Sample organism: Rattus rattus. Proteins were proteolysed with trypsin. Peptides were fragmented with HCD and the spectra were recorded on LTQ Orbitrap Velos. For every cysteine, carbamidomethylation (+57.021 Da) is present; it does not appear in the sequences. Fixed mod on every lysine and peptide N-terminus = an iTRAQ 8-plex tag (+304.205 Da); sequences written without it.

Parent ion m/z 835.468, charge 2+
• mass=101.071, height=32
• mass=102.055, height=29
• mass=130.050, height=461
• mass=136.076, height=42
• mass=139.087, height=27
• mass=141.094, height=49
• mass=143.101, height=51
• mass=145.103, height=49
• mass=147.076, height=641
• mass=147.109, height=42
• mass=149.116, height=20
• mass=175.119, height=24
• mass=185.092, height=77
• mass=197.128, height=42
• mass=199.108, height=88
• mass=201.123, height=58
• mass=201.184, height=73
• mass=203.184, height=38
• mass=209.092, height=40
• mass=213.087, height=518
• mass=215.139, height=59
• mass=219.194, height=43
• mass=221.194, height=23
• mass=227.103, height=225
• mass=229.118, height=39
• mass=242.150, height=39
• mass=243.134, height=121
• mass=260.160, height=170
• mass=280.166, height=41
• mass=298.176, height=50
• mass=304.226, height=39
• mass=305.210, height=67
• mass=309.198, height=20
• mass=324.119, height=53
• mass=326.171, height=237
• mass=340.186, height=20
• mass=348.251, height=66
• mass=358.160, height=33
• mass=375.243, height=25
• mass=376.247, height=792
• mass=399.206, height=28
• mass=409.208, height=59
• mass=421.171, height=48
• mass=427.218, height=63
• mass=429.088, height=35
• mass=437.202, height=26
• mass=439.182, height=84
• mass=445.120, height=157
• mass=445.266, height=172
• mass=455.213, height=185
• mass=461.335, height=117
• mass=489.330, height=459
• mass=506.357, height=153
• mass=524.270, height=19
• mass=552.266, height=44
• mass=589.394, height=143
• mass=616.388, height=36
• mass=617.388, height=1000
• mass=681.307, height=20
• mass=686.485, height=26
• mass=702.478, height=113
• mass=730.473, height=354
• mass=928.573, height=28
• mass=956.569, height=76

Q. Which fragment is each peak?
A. 147.076 (y1), 260.160 (y2), 376.247 (b1), 489.330 (b2), 617.388 (b3), 730.473 (b4), 956.569 (b6), 130.050 (y1-NH3), 242.150 (y2-H2O), 243.134 (y2-NH3), 348.251 (a1), 461.335 (a2), 589.394 (a3), 702.478 (a4), 928.573 (a6), 185.092 (internal-PD-CO), 199.108 (internal-PE-CO), 201.123 (internal-DL-CO), 209.092 (internal-PE-H2O), 213.087 (internal-PD), 227.103 (internal-PE), 229.118 (internal-DL), 326.171 (internal-PDL), 340.186 (internal-LPE), 358.160 (internal-DLE), 439.182 (internal-PEPD), 455.213 (internal-EPDL), 552.266 (internal-PEPDL), 681.307 (internal-PEPDLE), 101.071 (imm. Q), 102.055 (imm. E), 305.210 (intact tag)

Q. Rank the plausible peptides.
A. ALQLPEPDLEIQ (confidence 0.99)

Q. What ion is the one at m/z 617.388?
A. The signal at m/z 617.388 is annotated b3: the first 3 residues (ALQ), charge 1+.